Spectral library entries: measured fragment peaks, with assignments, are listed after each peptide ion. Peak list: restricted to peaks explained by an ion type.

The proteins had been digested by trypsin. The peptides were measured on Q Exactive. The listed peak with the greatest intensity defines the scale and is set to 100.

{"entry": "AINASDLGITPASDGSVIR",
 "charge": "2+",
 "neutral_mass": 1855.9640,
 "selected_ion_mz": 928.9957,
 "mz": [157.133,175.119,215.139,228.135,299.170,370.208,388.148,531.324,572.270,901.472,1002.522,1115.601,1172.624,1285.714,1487.760],
 "intensity": [6,55,15,16,29,6,3,70,6,100,98,24,79,23,3],
 "label": ["a2","y1","int IT","int IN","b3","b4","int NASD","y5","b6","y9","y10","y11","y12","y13","y15"]}
Certainty: secure